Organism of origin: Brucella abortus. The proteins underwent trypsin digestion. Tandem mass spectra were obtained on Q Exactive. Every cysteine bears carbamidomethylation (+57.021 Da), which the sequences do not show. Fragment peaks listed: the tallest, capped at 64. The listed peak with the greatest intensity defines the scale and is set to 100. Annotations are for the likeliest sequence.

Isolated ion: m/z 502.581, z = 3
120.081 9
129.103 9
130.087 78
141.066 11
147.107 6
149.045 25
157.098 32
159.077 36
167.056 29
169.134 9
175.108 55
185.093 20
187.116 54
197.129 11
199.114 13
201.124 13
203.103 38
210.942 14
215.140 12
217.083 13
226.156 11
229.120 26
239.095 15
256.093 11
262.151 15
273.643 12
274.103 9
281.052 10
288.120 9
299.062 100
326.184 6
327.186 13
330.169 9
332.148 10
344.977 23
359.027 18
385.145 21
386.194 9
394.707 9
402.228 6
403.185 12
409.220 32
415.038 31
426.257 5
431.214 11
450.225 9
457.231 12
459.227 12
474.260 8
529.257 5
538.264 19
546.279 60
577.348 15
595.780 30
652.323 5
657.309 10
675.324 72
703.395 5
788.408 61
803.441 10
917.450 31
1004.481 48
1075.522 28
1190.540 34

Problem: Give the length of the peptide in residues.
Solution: 13 residues long.

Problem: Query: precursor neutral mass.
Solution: 1504.721 Da, found by subtracting 1.00728 from the m/z and multiplying the difference by 3.

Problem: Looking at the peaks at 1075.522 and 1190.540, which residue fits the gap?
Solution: Measured gap 115.018 versus residue mass 115.027: a match to aspartate (D).

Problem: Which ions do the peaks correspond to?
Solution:
- y2, 262.151
- y3, 409.220
- y4, 546.279
- y4++, 273.643
- y5, 675.324
- y6, 788.408
- y6++, 394.707
- y7, 917.450
- y7++, 459.227
- y8, 1004.481
- y9, 1075.522
- y9++, 538.264
- y10, 1190.540
- y10++, 595.780
- y11++, 652.323
- b2, 203.103
- b4, 431.214
- y4-NH3, 529.257
- y5-H2O, 657.309
- y6-NH3++, 386.194
- y7-H2O++, 450.225
- b2-H2O, 185.093
- a2, 175.108
- AS-H2O internal, 141.066
- AS internal, 159.077
- TI-H2O internal, 197.129
- ID-CO internal, 201.124
- TI internal, 215.140
- SE internal, 217.083
- ID internal, 229.120
- DAS-H2O internal, 256.093
- DAS internal, 274.103
- ASE internal, 288.120
- TID internal, 330.169
- immonium F, 120.081

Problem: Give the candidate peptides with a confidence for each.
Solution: TTIDASEIEHFSR, 99%

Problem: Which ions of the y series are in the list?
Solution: y2, y3, y4, y5, y6, y7, y8, y9, y10 and y11.

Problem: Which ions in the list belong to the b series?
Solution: b2 and b4.

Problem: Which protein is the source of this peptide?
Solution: Ubiquinone biosynthesis O-methyltransferase (ubiG, Q2YLN5), residues 7 to 19.

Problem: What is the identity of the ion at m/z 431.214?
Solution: m/z: 431.214 | Ion: b4 | Description: the first 4 residues (TTID), charge 1+